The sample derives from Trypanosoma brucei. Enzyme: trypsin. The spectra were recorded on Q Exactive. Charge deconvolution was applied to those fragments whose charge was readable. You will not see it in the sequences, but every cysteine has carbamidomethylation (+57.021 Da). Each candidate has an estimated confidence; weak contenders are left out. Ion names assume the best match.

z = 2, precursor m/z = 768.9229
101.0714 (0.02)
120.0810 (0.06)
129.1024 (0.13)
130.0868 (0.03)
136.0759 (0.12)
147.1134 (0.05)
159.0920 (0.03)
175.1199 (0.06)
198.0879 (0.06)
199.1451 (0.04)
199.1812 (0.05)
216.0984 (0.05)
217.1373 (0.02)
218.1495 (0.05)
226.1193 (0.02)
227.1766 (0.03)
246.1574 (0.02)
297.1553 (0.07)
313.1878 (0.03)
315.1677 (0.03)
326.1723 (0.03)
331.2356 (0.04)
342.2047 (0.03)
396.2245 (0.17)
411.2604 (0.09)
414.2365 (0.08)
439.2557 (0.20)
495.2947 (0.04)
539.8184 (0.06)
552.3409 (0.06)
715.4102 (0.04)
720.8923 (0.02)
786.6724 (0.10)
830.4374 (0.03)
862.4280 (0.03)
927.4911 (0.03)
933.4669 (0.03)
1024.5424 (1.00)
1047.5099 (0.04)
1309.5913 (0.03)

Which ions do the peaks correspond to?
175.12: y1; 715.41: y6; 830.44: y7; 927.49: y8; 1024.54: y9; 199.15: b2; 313.19: b3; 414.24: b4; 396.22: b4-H2O; 495.29: b5-H2O; 198.09: internal NT-H2O; 216.10: internal NT; 297.16: internal VNT-H2O; 315.17: internal VNT

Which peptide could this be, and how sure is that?
VVNTVPPDALENLR
Confidence: secure